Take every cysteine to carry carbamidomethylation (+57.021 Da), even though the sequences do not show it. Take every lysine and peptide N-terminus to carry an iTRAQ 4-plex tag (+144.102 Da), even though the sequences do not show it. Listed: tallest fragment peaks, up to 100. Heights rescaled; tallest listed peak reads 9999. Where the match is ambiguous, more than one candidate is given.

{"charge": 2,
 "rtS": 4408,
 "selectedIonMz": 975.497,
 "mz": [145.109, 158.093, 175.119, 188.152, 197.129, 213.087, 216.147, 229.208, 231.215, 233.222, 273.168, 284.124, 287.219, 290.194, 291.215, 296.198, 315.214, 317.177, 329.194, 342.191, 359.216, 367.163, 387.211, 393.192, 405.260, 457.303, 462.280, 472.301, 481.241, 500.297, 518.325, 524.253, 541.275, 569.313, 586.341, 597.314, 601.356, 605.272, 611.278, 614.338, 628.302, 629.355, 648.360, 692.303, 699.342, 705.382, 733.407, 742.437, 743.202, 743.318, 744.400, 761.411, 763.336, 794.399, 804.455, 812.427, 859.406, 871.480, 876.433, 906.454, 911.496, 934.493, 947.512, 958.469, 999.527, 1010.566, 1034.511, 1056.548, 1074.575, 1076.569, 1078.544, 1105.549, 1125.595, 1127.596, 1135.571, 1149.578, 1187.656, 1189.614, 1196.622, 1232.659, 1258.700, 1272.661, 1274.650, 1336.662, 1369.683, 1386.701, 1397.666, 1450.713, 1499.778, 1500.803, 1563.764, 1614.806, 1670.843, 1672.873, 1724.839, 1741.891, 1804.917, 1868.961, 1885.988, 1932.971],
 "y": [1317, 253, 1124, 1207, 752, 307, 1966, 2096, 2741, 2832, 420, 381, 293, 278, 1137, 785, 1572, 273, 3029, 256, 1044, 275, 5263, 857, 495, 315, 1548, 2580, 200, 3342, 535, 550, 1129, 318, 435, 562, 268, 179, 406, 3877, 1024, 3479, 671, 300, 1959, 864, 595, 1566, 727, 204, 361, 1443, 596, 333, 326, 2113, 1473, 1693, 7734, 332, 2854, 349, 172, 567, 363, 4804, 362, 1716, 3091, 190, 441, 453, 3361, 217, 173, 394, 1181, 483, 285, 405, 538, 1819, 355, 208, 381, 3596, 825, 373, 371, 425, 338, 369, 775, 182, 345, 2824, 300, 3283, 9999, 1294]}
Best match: AGNLNFDVVIASPDAM[Oxidation]R (high, 99%)
Theoretical neutral mass: 1948.9798 Da
Source protein: Large ribosomal subunit protein uL1 (rplA, Q5F5R2)
Location: 106-122
Organism: Neisseria gonorrhoeae
Measured neutral mass: 1948.979 Da
Order not shown by the fragments: P13-D14, A15-M16
Peak labels: b7 876.433, b3 387.211, y10-CH4SO 1010.566, b5 614.338, y13-CH4SO 1386.701, y11-CH4SO 1125.595, b4 500.297, b9 1074.575, y3-CH4SO 329.194, y9-CH4SO 911.496, a4 472.301, y8-CH4SO 812.427, b1 216.147, y7-CH4SO 699.342, y12-CH4SO 1272.661, b7-NH3 859.406, b6 761.411, intact tag 145.109, a1 188.152, b10 1187.656, y5-CH4SO 541.275, y1 175.119, a3 359.216, y6-CH4SO 628.302, y3 393.192, y16-CH4SO 1670.843, y7 763.336, b8-NH3 958.469, b5-NH3 597.314, b11 1258.700, a5 586.341, b2 273.168, int PDA 284.124, y13 1450.713, y14-CH4SO 1499.778, y6 692.303, y1-NH3 158.093, y12 1336.662, y5 605.272

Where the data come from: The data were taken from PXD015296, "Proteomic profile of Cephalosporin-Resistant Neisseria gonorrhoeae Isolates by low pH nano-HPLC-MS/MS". Sample organism: Neisseria gonorrhoeae. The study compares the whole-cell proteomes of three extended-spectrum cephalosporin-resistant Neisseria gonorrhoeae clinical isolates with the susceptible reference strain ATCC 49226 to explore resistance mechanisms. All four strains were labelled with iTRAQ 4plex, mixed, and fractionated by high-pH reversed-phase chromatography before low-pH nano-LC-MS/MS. Sample details: material: cells; medium: GC agar; time: 20 h growth; extract: whole-cell lysate, tryptic peptides; itraq channels: reference strain ATCC 49226 (114) and three cephalosporin-resistant clinical isolates (115, 116, 117). The protease here was trypsin. The instrument in this experiment was Q Exactive.